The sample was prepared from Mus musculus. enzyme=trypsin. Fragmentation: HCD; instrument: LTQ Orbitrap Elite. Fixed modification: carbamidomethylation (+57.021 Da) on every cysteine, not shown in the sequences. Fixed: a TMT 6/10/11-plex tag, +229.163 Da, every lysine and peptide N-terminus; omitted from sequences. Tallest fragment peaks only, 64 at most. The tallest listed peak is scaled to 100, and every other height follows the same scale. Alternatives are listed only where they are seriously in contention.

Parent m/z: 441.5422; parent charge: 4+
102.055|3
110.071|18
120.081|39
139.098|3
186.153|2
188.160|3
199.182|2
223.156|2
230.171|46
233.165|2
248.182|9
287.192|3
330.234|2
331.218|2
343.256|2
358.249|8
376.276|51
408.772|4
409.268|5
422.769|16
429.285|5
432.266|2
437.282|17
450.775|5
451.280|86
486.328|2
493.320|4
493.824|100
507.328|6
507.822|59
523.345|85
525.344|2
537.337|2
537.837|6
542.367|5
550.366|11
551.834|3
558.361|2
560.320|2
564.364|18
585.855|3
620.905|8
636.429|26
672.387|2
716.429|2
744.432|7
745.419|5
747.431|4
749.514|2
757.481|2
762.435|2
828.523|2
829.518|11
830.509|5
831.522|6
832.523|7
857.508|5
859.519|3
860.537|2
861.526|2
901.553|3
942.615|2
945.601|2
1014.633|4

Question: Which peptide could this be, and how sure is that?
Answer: GAKEGIILFK
Confidence in the match: 99%
Alternative assignments: -

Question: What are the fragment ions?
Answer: 376.28 y1, 523.35 y2, 636.43 y3, 749.51 y4, 287.19 b1, 358.25 b3^2, 422.77 b4^2, 901.55 b5, 451.28 b5^2, 1014.63 b6, 507.82 b6^2, 564.36 b7^2, 620.91 b8^2, 330.23 a2, 437.28 precursor-NH3^4, 102.06 Imm-E, 120.08 Imm-F, 230.17 intact tag